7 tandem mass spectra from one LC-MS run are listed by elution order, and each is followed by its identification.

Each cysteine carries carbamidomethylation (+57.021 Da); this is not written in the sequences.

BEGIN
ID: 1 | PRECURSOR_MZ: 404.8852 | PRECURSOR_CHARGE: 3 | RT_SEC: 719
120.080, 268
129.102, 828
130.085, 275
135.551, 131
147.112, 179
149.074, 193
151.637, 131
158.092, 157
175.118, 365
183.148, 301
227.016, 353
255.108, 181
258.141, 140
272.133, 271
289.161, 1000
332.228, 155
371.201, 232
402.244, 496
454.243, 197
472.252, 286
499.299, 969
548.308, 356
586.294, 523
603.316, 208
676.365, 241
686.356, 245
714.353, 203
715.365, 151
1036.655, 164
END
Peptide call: DRVTNQPIGGR
Confidence: 0.99
PTMs: none
Peaks accounted for: y(1)-NH3 at 158.092, y(1) at 175.118, b(2)-NH3 at 255.108, b(2) at 272.133, y(3) at 289.161, b(3) at 371.201, y(4) at 402.244, b(4)-H2O at 454.243, b(4) at 472.252, y(5) at 499.299, b(5) at 586.294, a(6) at 686.356, b(6) at 714.353

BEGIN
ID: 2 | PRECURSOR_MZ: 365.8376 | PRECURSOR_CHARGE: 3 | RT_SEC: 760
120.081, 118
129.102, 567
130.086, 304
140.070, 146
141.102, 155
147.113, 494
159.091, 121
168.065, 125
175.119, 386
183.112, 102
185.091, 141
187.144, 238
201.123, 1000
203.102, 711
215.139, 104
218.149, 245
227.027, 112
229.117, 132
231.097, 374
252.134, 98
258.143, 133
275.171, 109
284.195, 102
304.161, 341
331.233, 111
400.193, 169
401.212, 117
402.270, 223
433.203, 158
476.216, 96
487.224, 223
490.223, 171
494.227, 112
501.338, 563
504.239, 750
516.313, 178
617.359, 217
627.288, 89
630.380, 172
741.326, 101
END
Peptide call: APWNHGEER
Confidence: 0.99
PTMs: none
Peaks accounted for: a(2) at 141.102, imm W at 159.091, y(1) at 175.119, y(2) at 304.161, y(3) at 433.203, y(4) at 490.223, y(5) at 627.288, y(6) at 741.326

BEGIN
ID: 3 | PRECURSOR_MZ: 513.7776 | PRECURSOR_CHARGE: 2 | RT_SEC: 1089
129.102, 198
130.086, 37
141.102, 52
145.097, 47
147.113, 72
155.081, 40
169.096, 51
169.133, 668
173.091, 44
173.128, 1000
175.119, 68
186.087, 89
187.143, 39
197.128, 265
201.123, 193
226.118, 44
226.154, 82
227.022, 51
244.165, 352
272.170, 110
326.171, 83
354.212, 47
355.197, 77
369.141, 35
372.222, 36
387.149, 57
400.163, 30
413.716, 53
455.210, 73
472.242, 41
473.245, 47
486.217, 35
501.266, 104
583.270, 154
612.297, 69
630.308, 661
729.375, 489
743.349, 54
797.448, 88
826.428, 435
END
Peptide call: SLPVEEQPK
Confidence: 0.99
PTMs: none
Peaks accounted for: y(1)-H2O at 129.102, y(1)-NH3 at 130.086, y(1) at 147.113, internal PV-CO at 169.133, a(2) at 173.128, internal PV at 197.128, b(2) at 201.123, internal QP at 226.118, y(2)-H2O at 226.154, y(2) at 244.165, internal PVE at 326.171, y(3)-H2O at 354.212, y(3)-NH3 at 355.197, internal EEQ-H2O at 369.141, y(3) at 372.222, internal EEQ at 387.149, y(7) 2+ at 413.716, internal PVEE at 455.210, internal VEEQ at 486.217, y(4) at 501.266, internal PVEEQ at 583.270, y(5)-H2O at 612.297, y(5) at 630.308, y(6) at 729.375, y(7) at 826.428

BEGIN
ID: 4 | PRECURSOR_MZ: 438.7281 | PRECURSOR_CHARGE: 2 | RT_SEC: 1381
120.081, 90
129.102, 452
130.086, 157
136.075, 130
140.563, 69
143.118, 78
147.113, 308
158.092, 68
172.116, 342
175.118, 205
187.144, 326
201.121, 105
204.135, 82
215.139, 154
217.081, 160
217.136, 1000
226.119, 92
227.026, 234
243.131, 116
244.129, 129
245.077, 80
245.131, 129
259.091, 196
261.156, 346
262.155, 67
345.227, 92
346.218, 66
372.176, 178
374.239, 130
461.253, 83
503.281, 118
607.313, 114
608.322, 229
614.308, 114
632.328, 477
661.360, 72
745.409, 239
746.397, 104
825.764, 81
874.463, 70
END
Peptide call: MLEELNK
Confidence: 0.99
PTMs: none
Peaks accounted for: y(1)-H2O at 129.102, y(1)-NH3 at 130.086, y(1) at 147.113, internal LE-CO at 215.139, a(2) at 217.136, internal LE at 243.131, y(2)-NH3 at 244.129, b(2) at 245.131, internal EE at 259.091, y(2) at 261.156, internal LEE at 372.176, y(3) at 374.239, y(4) at 503.281, y(5)-H2O at 614.308, y(5) at 632.328, y(6) at 745.409

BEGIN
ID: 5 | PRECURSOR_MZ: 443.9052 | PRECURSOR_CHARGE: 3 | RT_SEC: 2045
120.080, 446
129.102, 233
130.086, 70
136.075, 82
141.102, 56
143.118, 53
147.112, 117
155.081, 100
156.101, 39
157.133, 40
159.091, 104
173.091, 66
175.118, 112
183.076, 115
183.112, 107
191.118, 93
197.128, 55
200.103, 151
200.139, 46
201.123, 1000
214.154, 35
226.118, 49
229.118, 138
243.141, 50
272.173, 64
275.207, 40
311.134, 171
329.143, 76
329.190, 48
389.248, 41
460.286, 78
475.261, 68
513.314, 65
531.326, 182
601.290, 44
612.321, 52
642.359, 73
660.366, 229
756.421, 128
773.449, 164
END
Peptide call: EVEAQLEEVRK
Confidence: 0.99
PTMs: none
Peaks accounted for: y(1)-H2O at 129.102, y(1)-NH3 at 130.086, y(1) at 147.112, internal AQ at 200.103, a(2) at 201.123, b(2) at 229.118, internal EAQ-H2O at 311.134, internal EAQ at 329.143, y(4)-H2O at 513.314, y(4) at 531.326, y(5)-H2O at 642.359, y(5) at 660.366, y(6)-NH3 at 756.421, y(6) at 773.449

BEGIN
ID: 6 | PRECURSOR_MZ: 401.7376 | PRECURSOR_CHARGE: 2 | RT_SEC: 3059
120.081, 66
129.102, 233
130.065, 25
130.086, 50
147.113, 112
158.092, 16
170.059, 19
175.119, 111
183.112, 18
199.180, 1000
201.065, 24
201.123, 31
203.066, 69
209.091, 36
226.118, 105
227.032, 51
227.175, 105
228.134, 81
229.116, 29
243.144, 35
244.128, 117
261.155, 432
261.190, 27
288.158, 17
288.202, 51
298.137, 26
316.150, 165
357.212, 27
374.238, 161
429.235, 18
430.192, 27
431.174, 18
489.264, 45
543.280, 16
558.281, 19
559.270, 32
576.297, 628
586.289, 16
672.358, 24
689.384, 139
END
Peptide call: LISDINK
Confidence: 0.99
PTMs: none
Peaks accounted for: y(1)-H2O at 129.102, y(1)-NH3 at 130.086, y(1) at 147.113, internal IS-H2O at 183.112, a(2) at 199.180, internal IS at 201.123, internal SD at 203.066, b(2) at 227.175, internal IN at 228.134, internal DI at 229.116, y(2)-H2O at 243.144, y(2)-NH3 at 244.128, y(2) at 261.155, internal ISD-H2O at 298.137, internal ISD at 316.150, y(3)-NH3 at 357.212, y(3) at 374.238, b(4) at 429.235, internal SDIN at 430.192, y(4) at 489.264, y(5)-H2O at 558.281, y(5)-NH3 at 559.270, y(5) at 576.297, y(6)-NH3 at 672.358, y(6) at 689.384

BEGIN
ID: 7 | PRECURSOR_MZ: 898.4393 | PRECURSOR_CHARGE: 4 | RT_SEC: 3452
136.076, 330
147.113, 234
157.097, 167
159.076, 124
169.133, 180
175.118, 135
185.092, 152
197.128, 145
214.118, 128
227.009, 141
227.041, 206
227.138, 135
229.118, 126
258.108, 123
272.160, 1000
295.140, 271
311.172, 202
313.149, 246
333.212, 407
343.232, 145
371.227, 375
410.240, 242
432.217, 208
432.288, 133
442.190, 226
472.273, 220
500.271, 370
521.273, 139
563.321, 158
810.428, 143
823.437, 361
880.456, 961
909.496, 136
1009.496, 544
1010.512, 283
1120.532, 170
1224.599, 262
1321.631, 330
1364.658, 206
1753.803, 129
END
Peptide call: TGLVEPVNVVDNGDGTHTVTYTPSQEGPYMVSVK
Confidence: 0.90
PTMs: none
Peaks accounted for: imm Y at 136.076, y(1) at 147.113, internal PS-CO at 157.097, b(2) at 159.076, internal PV-CO at 169.133, internal PS at 185.092, internal PV at 197.128, internal VN at 214.118, internal VE at 229.118, internal QE at 258.108, b(3) at 272.160, internal PSQ-H2O at 295.140, internal PVN at 311.172, internal PSQ at 313.149, y(3) at 333.212, a(4) at 343.232, b(4) at 371.227, internal PVNV at 410.240, y(8)-NH3 2+ at 432.217, y(4) at 432.288, internal PSQE at 442.190, a(5) at 472.273, b(5) at 500.271, y(5) at 563.321, b(8) at 810.428, y(7) at 823.437, y(8) at 880.456, b(9) at 909.496, y(9) at 1009.496, y(10)-NH3 at 1120.532, y(11) at 1224.599, y(12) at 1321.631

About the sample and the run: Organism of origin: Homo sapiens. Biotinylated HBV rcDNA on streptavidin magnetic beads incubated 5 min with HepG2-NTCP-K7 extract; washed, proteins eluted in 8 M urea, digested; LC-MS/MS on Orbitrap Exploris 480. The sample: strain: HepG2-NTCP-K7; material: cell extract; time: 5 min; extract: streptavidin bead pull-down, urea elution. Proteins were proteolysed with trypsin. Instrument: Orbitrap Exploris 480; fragmentation: HCD.